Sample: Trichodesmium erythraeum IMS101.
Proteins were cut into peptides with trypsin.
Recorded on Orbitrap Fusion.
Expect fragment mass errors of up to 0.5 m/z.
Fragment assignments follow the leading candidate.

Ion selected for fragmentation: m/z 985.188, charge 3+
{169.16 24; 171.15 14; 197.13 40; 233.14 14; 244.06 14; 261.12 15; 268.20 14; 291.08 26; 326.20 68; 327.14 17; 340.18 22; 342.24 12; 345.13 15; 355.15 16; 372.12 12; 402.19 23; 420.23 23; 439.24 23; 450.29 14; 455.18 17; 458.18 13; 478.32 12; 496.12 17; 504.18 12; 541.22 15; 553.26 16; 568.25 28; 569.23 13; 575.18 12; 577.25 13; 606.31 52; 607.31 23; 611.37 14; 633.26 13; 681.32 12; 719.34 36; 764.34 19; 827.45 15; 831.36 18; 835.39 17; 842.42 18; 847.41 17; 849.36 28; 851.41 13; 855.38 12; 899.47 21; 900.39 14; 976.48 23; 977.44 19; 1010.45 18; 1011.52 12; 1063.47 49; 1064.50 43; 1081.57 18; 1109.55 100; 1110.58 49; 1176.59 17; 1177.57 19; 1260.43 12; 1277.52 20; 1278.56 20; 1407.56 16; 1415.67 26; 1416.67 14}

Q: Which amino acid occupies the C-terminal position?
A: The residue is lysine (K).

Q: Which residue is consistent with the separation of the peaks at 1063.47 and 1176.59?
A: A difference of 113.12 is observed; it matches leucine or isoleucine (L/I), residue mass 113.08.

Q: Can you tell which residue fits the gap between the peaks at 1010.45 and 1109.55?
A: Spacing 99.10 -> valine (V), residue mass 99.07.

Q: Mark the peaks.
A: 291.08: y3 | 420.23: y4 | 606.31: y5 | 719.34: y6 | 847.41: y7 | 976.48: y8 | 1063.47: y9 | 1176.59: y10 | 1277.52: y11 | 261.12: b2 | 504.18: b4 | 842.42: b7 | 1010.45: b9 | 1109.55: b10 | 402.19: y4-H2O | 233.14: a2 | 1081.57: a10 | 607.31: y5 13C | 1011.52: b9 13C | 1110.58: b10 13C

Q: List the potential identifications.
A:
* FINEKPLPAVPVEIETISEQLWEGSK	almost certain, 99%

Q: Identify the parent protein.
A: Filamentous haemagglutinin family outer membrane protein (Tery_0570, Q118Q8), residues 3322 to 3347 (other genes whose proteins hold it: 2).

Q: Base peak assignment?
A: The peak at m/z 1109.55 is b10: the first 10 residues (FINEKPLPAV), charge 1+.